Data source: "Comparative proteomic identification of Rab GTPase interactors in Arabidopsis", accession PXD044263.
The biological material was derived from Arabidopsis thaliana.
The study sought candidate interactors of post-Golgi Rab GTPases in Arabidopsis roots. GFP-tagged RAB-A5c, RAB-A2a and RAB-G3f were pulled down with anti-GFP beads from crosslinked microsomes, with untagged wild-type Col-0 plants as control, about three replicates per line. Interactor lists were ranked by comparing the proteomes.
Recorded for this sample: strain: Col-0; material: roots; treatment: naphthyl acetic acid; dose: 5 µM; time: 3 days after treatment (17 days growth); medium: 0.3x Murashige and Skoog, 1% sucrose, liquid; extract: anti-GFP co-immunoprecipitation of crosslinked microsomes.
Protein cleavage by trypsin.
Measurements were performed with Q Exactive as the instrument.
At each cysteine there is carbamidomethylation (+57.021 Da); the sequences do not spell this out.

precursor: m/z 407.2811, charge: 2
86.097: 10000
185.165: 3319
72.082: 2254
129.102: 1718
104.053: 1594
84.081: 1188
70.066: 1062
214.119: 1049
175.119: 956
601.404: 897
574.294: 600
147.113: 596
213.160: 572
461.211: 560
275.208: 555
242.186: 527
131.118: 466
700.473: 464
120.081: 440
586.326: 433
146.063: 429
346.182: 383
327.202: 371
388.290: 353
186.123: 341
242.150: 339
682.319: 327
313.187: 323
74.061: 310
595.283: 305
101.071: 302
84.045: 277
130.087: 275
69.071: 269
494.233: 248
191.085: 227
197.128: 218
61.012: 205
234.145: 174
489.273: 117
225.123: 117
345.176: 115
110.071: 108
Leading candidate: IVNVLKK
How sure: 99%
Could also be: none
Modifications: none
Monoisotopic mass: 812.5484 Da
Error: -0.9 ppm
Matched intensity: 70%
Bond coverage: 6 of 6
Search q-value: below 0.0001
Ion assignments:
86.097: 10000 immonium L/I
185.165: 3319 a2
72.082: 2254 immonium V
129.102: 1718 y1-18
104.053: 1594 unassigned
84.081: 1188 immonium K-17
70.066: 1062 unassigned
214.119: 1049 int VN
175.119: 956 unassigned
601.404: 897 y5
574.294: 600 unassigned
147.113: 596 y1
213.160: 572 b2
461.211: 560 unassigned
275.208: 555 y2
242.186: 527 int LK
131.118: 466 unassigned
700.473: 464 y6
120.081: 440 unassigned
586.326: 433 unassigned
146.063: 429 unassigned
346.182: 383 unassigned
327.202: 371 b3
388.290: 353 y3
186.123: 341 int VN-28
242.150: 339 unassigned
682.319: 327 unassigned
313.187: 323 int VNV
74.061: 310 unassigned
595.283: 305 unassigned
101.071: 302 unassigned
84.045: 277 unassigned
130.087: 275 y1-17
69.071: 269 unassigned
494.233: 248 unassigned
191.085: 227 unassigned
197.128: 218 unassigned
61.012: 205 unassigned
234.145: 174 unassigned
489.273: 117 unassigned
225.123: 117 unassigned
345.176: 115 unassigned
110.071: 108 unassigned